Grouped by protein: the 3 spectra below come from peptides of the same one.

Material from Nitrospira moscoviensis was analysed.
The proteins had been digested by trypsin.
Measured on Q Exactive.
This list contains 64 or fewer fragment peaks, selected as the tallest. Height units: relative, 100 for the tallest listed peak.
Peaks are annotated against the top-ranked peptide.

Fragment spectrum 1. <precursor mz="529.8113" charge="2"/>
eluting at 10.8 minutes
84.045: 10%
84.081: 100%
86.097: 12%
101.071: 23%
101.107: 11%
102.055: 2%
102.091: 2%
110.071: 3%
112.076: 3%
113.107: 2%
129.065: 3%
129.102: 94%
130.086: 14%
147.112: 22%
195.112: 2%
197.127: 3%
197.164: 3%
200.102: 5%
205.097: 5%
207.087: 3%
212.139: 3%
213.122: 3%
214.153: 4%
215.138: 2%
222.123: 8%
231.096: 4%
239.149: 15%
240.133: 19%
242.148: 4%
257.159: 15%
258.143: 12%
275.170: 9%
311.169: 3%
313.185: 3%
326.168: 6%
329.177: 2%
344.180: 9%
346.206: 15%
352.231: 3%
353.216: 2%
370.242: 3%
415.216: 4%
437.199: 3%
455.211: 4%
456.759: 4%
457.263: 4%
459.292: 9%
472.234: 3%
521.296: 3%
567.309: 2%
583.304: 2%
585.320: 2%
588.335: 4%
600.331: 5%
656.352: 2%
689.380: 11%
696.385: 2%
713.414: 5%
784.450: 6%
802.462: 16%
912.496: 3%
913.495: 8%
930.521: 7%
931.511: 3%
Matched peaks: 84.045 -> imm. E-H2O; 84.081 -> imm. K-NH3; 86.097 -> imm. L/I; 101.071 -> imm. Q; 101.107 -> a1; 102.055 -> imm. E; 129.102 -> y1-H2O; 130.086 -> y1-NH3; 147.112 -> y1; 197.127 -> internal LT-H2O; 200.102 -> internal AQ; 214.153 -> internal QL-CO; 215.138 -> internal LT; 231.096 -> internal TE; 239.149 -> b2-H2O; 240.133 -> b2-NH3; 242.148 -> internal QL; 257.159 -> b2; 258.143 -> y2-NH3; 275.170 -> y2; 313.185 -> internal IAQ; 326.168 -> internal LTE-H2O; 329.177 -> y3-NH3; 344.180 -> internal LTE; 346.206 -> y3; 352.231 -> b3-H2O; 353.216 -> b3-NH3; 370.242 -> b3; 415.216 -> internal TEIA; 456.759 -> b8^2; 457.263 -> internal LTEI; 459.292 -> y4; 472.234 -> internal QLTE; 521.296 -> precursor-NH3^2; 583.304 -> b5-NH3; 588.335 -> y5; 600.331 -> b5; 689.380 -> y6; 696.385 -> b6-NH3; 713.414 -> b6; 784.450 -> b7; 802.462 -> y7; 913.495 -> y8-NH3; 930.521 -> y8
Rank 1: KQLTEIAQK (prob. 99%)

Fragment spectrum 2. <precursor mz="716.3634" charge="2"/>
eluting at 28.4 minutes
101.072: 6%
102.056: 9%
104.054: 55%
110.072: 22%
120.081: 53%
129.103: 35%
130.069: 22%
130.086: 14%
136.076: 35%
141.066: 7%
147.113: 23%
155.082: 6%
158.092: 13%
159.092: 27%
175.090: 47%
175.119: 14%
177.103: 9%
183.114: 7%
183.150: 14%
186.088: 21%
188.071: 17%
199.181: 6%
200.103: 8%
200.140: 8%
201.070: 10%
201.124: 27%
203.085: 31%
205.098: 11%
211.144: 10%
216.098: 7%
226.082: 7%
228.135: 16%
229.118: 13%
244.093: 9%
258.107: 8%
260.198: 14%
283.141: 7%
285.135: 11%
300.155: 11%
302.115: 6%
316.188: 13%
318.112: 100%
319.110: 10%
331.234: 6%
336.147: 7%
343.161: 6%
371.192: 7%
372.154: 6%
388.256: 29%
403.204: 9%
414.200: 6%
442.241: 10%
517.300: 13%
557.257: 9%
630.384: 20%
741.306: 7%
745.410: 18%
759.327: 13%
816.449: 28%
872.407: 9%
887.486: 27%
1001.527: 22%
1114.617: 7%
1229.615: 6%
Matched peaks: 102.056 -> imm. E; 104.054 -> imm. M; 129.103 -> y1-H2O; 130.086 -> y1-NH3; 147.113 -> y1; 158.092 -> internal NA-CO; 175.090 -> a2; 186.088 -> internal NA; 200.140 -> internal LN-CO; 201.124 -> internal DL-CO; 203.085 -> b2; 228.135 -> internal LN; 229.118 -> internal DL; 258.107 -> internal AAD; 260.198 -> y2; 300.155 -> internal ADL; 318.112 -> b3; 331.234 -> y3; 343.161 -> internal DLN; 371.192 -> internal AADL; 372.154 -> internal NAAD; 388.256 -> y4; 414.200 -> internal ADLN; 517.300 -> y5; 630.384 -> y6; 745.410 -> y7; 816.449 -> y8; 887.486 -> y9; 1001.527 -> y10; 1114.617 -> y11
Rank 1: MADLNAADLEGAIK (prob. 99%)

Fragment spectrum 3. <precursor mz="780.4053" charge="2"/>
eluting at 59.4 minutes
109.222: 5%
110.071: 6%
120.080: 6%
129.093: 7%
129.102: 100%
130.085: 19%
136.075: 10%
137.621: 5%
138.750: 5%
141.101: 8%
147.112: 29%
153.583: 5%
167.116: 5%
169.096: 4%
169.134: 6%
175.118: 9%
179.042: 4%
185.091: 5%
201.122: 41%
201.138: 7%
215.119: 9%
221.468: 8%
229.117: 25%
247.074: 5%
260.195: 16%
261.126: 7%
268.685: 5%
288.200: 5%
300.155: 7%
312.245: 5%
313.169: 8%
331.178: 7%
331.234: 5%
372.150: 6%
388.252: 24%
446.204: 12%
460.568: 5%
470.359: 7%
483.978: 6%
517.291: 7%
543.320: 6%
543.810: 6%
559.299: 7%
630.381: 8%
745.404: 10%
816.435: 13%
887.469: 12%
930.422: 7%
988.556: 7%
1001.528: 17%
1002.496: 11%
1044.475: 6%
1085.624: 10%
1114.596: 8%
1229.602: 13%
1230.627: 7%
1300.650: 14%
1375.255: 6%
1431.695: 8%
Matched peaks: 129.102 -> y1-H2O; 130.085 -> y1-NH3; 147.112 -> y1; 260.195 -> y2; 300.155 -> internal ADL; 313.169 -> b3-H2O; 331.178 -> b3; 331.234 -> y3; 372.150 -> internal NAAD; 388.252 -> y4; 446.204 -> b4; 517.291 -> y5; 559.299 -> b5; 630.381 -> y6; 745.404 -> y7; 816.435 -> y8; 887.469 -> y9; 930.422 -> b9; 1001.528 -> y10; 1114.596 -> y11; 1229.602 -> b12; 1300.650 -> y13; 1431.695 -> y14
Rank 1: KMADLNAADLEGAIK (prob. 99%)

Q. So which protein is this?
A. Large ribosomal subunit protein uL11 (rplK, A0A0K2G9T3).

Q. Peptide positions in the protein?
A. KQLTEIAQK (103-111), KMADLNAADLEGAIK (112-126), MADLNAADLEGAIK (113-126).

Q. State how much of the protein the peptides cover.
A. Together they cover 24 out of 141 residues (17%).